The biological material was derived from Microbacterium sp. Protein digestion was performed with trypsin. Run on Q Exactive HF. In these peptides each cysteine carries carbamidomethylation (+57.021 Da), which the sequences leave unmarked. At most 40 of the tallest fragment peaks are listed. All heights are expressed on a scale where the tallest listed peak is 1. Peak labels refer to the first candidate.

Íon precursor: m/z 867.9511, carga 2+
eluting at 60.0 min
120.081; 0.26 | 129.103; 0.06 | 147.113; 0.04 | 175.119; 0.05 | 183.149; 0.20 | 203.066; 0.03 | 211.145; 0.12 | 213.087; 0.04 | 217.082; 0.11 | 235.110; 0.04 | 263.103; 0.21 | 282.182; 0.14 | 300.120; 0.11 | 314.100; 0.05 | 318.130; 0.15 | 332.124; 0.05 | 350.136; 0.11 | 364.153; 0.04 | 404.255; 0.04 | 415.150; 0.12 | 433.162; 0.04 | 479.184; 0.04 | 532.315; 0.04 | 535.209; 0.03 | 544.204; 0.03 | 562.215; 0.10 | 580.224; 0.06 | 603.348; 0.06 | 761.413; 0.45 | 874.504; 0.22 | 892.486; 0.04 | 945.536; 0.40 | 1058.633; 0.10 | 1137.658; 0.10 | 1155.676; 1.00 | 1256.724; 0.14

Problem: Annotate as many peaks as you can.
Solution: 147.113 [y1 +K], 404.255 [y4 +GTV], 532.315 [y5 +Q], 603.348 [y6 +A], 761.413 [y8 +GT], 874.504 [y9 +L], 945.536 [y10 +A], 1058.633 [y11 +I], 1155.676 [y12 +P], 1256.724 [y13 +T], 263.103 [b2 +FD], 350.136 [b3 +S], 479.184 [b4 +E], 580.224 [b5 +T], 129.103 [y1-H2O], 1137.658 [y12-H2O], 332.124 [b3-H2O], 562.215 [b5-H2O], 235.110 [a2], 183.149 [internal PI-CO], 203.066 [internal DS], 211.145 [internal PI], 217.082 [internal SE], 282.182 [internal PIA], 300.120 [internal SET-H2O], 318.130 [internal SET], 120.081 [imm F]

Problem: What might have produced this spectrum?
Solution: FDSETPIALGTAQGTVK, probability 99%

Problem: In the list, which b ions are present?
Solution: b2, b3, b4 and b5.